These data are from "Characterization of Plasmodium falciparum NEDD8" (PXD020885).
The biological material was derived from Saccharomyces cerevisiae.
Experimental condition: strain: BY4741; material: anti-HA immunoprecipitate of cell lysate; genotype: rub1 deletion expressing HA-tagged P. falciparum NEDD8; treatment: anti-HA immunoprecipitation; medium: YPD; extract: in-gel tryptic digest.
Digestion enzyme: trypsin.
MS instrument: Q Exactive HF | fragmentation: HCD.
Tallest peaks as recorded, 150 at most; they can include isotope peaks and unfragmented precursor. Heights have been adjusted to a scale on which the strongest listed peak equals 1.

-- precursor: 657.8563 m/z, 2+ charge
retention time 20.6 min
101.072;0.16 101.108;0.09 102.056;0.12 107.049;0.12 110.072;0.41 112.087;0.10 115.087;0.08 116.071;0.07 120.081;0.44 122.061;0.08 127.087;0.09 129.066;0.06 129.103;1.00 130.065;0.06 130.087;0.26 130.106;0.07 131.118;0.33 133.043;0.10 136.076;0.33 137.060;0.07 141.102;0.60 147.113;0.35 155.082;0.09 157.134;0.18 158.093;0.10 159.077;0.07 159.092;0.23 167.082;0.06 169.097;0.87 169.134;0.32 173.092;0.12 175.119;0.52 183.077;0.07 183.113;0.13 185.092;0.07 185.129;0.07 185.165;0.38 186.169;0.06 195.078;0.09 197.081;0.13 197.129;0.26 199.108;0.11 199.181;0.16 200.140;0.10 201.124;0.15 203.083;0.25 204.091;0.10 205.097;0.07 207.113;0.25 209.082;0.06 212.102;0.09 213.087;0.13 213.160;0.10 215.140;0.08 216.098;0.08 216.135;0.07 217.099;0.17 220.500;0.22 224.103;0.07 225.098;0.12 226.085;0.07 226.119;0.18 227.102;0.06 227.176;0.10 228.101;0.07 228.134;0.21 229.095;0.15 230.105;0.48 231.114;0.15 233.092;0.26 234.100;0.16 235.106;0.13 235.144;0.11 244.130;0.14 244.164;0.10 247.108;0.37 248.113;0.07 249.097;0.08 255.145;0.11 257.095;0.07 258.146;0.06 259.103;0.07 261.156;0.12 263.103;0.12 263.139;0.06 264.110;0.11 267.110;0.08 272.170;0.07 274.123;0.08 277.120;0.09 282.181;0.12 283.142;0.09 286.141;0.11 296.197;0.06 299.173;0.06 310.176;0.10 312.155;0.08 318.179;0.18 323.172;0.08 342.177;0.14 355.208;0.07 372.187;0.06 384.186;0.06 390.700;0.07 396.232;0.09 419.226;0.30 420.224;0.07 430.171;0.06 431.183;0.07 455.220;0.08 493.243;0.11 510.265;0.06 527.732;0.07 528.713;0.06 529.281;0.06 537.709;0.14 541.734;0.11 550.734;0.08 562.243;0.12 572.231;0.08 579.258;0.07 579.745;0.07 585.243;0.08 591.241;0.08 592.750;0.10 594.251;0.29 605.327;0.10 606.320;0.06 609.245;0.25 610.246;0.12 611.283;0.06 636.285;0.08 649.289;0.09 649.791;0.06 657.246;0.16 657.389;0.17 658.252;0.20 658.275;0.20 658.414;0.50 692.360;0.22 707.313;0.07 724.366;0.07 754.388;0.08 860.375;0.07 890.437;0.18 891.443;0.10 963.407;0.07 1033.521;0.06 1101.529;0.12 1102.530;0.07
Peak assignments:
y1 +K 147.11
y2 +N 261.16
y3 +G 318.18
y4 +T 419.23
y6 +SV 605.33
y7 +S 692.36
y10 +NNL 1033.52
b2 +PA 169.10
b3 +L 282.18
b5 +NN 510.27
y1-H2O 129.10
y1-NH3 130.09
y2-NH3 244.13
b5-NH3 493.24
b6-NH3 606.32
a2 141.10
imm K 101.11
y1-H2O isotope 130.11
Top candidate: PALNNLSSVTGNK, 99%
Modified residues: none | Elemental formula: C55H95N17O20 | Monoisotopic mass: 1313.6939 Da | Precursor mass error: +3.1 ppm | Matched intensity: 22% | Backbone bonds with an ion: 9 of 12 | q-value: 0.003 | Protein: NET1-associated nuclear protein 1 (NAN1, Q02931) | Location: 20-32 | Species: Saccharomyces cerevisiae | Measured neutral mass: 1313.698 Da | Residues whose order the peaks leave open: P1-A2, S8-V9